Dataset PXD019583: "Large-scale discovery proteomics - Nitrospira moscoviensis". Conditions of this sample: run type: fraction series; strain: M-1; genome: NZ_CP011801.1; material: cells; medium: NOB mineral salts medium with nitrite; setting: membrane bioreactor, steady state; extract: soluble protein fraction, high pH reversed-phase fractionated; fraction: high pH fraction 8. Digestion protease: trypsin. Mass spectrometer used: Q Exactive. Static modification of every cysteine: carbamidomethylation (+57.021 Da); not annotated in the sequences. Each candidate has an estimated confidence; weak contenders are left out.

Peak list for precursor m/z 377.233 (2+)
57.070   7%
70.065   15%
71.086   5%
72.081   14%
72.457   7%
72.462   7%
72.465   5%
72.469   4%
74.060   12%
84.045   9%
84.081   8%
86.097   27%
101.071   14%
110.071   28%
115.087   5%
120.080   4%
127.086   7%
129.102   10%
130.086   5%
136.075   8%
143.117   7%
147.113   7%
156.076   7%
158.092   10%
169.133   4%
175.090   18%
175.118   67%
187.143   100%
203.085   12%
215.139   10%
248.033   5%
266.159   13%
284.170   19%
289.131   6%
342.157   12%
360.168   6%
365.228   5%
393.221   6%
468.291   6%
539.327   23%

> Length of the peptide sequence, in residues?
Length: 7 residues.

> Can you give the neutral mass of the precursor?
The m/z less the proton mass (1.00728), all multiplied by 2, is 752.451 Da.

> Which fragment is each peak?
187.143 is a2 | 110.071 is H immonium | 86.097 is L/I immonium | 539.327 is y5 | 284.170 is y2 | 266.159 is y2-H2O | 74.060 is a1 | 129.102 is y1-H2O | 215.139 is b2 | 84.081 is K-NH3 immonium | 147.113 is y1 | 393.221 is internal AAIH | 468.291 is y4 | 130.086 is y1-NH3

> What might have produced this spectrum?
TLAAIHK
Certainty: 98%
Next best: none